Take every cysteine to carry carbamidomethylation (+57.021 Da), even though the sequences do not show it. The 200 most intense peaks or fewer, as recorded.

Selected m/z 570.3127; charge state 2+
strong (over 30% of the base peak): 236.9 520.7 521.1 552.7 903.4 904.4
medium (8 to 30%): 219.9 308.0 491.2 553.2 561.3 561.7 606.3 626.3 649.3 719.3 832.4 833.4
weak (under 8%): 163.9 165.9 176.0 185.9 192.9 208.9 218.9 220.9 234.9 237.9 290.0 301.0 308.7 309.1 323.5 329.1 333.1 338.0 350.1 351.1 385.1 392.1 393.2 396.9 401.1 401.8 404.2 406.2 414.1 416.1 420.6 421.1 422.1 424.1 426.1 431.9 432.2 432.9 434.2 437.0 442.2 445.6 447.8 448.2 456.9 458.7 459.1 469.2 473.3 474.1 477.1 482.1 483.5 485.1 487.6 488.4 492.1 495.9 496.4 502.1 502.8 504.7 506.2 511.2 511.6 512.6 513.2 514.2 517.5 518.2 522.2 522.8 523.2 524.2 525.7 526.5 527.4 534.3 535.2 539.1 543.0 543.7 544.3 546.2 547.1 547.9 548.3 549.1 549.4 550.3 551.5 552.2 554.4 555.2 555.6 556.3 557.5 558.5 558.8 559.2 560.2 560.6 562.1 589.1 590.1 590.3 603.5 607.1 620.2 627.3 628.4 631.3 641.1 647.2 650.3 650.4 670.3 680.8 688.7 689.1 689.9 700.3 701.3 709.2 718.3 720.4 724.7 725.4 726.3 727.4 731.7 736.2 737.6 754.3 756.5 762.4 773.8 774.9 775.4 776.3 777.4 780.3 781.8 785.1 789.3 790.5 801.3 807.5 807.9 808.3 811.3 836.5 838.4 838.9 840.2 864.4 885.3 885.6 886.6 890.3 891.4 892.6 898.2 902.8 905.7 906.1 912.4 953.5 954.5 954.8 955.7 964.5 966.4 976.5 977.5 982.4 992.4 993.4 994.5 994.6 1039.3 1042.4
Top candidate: VHALLDGTWK [confident]
Error: -2.3 ppm
Matched intensity: 54%
Neutral mass: 1138.611 Da
Residues the ladder does not order: G7-T8
Annotation: 903.4 y8 | 520.7 y9 2+ | 236.9 b2 | 904.4 y8 13C | 832.4 y7 | 561.3 prec-H2O 2+ | 308.0 b3 | 719.3 y6 | 491.2 y4 | 833.4 y7 13C | 649.3 b6 | 606.3 y5 | 421.1 b4 | 534.3 b5 | 720.4 y6 13C | 492.1 y4 13C | 650.3 b6 13C | 290.0 b3-H2O | 393.2 a4 | 607.1 y5 13C | 473.3 y4-H2O | 807.5 b8 | 589.1 y5-NH3 | 993.4 b9 | 422.1 b4 13C | 590.1 y5-NH3 13C | 994.5 b9 13C

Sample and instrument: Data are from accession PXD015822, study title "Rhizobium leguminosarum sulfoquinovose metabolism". Taxon: Rhizobium cf. leguminosarum. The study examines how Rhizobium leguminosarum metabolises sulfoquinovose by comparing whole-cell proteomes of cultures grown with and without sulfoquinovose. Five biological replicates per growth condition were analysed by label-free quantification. Conditions of this sample: material: whole cell lysate; treatment: sulfoquinovose. The sample was digested using trypsin. Measured on LTQ Orbitrap Elite (CID). The fragment scans are low resolution (about ±0.5 m/z).